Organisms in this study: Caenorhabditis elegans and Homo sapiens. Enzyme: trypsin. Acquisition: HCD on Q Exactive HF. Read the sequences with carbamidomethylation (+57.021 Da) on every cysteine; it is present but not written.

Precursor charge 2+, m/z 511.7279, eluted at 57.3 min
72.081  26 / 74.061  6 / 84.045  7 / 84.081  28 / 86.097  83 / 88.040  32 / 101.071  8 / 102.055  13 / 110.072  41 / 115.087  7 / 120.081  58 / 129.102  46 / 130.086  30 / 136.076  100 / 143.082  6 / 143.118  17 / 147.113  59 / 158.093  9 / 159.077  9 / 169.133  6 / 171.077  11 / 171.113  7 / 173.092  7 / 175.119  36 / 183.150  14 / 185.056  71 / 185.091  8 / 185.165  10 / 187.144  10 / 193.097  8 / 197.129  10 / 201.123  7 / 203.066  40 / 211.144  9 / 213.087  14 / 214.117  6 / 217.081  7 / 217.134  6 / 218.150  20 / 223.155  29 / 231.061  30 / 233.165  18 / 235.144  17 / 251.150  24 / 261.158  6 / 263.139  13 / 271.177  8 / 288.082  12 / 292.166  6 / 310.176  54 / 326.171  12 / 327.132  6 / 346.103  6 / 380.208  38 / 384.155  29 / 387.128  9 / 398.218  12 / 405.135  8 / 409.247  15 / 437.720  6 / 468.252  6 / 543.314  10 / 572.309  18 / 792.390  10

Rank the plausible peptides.
DDGYYVYK [0.99]

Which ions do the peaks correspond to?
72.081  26 imm V / 74.061  6 ? / 84.045  7 ? / 84.081  28 imm K-NH3 / 86.097  83 ? / 88.040  32 a1+ / 101.071  8 ? / 102.055  13 ? / 110.072  41 ? / 115.087  7 ? / 120.081  58 ? / 129.102  46 y1-H2O+ / 130.086  30 y1-NH3+ / 136.076  100 imm Y / 143.082  6 ? / 143.118  17 ? / 147.113  59 y1+ / 158.093  9 ? / 159.077  9 ? / 169.133  6 ? / 171.077  11 ? / 171.113  7 ? / 173.092  7 ? / 175.119  36 ? / 183.150  14 ? / 185.056  71 ? / 185.091  8 ? / 185.165  10 ? / 187.144  10 ? / 193.097  8 ? / 197.129  10 ? / 201.123  7 ? / 203.066  40 a2+ / 211.144  9 ? / 213.087  14 ? / 214.117  6 ? / 217.081  7 ? / 217.134  6 ? / 218.150  20 ? / 223.155  29 ? / 231.061  30 b2+ / 233.165  18 ? / 235.144  17 ? / 251.150  24 ? / 261.158  6 ? / 263.139  13 ? / 271.177  8 ? / 288.082  12 b3+ / 292.166  6 y2-H2O+ / 310.176  54 y2+ / 326.171  12 ? / 327.132  6 ? / 346.103  6 ? / 380.208  38 ? / 384.155  29 internal GYY / 387.128  9 ? / 398.218  12 ? / 405.135  8 ? / 409.247  15 y3+ / 437.720  6 ? / 468.252  6 ? / 543.314  10 ? / 572.309  18 y4+ / 792.390  10 y6+

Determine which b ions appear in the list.
b2 and b3.

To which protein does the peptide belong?
Glucosidase II subunit alpha (aagr-3, Q20239, Caenorhabditis elegans), residues 448 to 455.